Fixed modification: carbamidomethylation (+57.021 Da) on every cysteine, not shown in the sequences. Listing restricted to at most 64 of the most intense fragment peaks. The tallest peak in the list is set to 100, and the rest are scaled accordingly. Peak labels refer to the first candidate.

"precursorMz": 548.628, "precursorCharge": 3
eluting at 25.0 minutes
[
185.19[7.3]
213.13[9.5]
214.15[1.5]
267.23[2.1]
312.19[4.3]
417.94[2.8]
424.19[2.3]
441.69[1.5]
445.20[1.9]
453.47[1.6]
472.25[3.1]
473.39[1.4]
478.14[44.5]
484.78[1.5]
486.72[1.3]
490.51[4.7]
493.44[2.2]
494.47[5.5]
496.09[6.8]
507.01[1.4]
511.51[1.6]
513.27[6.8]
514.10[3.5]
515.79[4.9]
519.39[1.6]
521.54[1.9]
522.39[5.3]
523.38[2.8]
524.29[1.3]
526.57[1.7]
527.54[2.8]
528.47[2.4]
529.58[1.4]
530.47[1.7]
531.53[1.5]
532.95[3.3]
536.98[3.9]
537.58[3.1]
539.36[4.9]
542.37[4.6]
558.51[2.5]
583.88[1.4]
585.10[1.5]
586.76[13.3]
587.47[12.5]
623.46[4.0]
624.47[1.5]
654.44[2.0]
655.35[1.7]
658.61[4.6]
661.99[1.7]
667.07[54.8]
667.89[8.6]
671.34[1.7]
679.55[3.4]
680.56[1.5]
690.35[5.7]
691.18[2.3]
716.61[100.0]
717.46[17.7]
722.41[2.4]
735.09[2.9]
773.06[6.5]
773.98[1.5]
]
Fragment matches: [(654.44, "y6"), (494.47, "y9++"), (586.76, "y12++"), (667.07, "y13++"), (716.61, "y14++"), (478.14, "y14+++"), (773.06, "y15++"), (213.13, "b2"), (312.19, "b3"), (472.25, "b4"), (185.19, "a2")]
Shortlist:
- VLVCGGAGYIGSHVVR, firm
Mods: only the fixed ones | Chemical formula: C72H118N22O20S | Theoretical neutral mass: 1642.8613 Da | Order taken from the database: G5-A7, G8-I10, G11-R16

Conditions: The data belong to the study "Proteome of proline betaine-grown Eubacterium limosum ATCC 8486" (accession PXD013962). The sample analysed here came from Eubacterium limosum. Recorded for this sample: strain: ATCC 8486; material: cells; medium: defined medium with 50 mM proline betaine; treatment: growth substrate proline betaine. Cleaved with trypsin. Source instrument: Orbitrap Fusion. MS2 resolution: low (0.5 m/z tolerance).